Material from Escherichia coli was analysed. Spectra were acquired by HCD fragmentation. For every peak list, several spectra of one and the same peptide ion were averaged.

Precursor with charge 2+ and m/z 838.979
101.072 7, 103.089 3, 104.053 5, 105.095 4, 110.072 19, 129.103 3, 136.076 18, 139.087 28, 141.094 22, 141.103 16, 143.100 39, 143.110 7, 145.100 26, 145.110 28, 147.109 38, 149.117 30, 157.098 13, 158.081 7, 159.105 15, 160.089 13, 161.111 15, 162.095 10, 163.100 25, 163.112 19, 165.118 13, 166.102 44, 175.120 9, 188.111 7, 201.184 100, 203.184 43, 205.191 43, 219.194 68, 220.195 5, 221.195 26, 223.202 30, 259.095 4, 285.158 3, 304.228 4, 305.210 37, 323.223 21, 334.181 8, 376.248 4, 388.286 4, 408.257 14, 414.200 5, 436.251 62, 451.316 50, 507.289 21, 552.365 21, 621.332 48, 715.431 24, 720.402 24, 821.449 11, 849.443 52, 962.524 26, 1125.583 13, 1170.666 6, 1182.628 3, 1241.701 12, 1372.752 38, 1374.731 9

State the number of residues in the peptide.
It has 9 residues.

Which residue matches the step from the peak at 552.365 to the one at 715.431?
Observed 163.066, residue mass 163.063, matched to tyrosine (Y).

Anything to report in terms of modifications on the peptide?
Yes, list an iTRAQ 8-plex tag on the N-terminus and an iTRAQ 8-plex tag on K9.

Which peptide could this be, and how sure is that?
  (itraq8)-MANVEIYTK(itraq8) | secure

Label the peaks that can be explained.
436.251: b1, 849.443: b5, 451.316: y1, 621.332: b3, 305.210: intact tag, 962.524: b6, 715.431: y3, 720.402: b4, 552.365: y2, 507.289: b2, 136.076: Y immonium, 408.257: a1, 1125.583: b7, 1241.701: y8, 821.449: a5, 1170.666: y7, 414.200: int ANVE, 104.053: M immonium, 285.158: int ANV

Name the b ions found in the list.
b1, b2, b3, b4, b5, b6 and b7.

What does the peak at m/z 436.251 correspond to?
The signal at m/z 436.251 is annotated b1: the first residue (M), charge 1+.

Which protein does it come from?
Glutaredoxin 3 (grxC, P0AC62), residues 1 to 9.

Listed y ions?
y1, y2, y3, y7 and y8.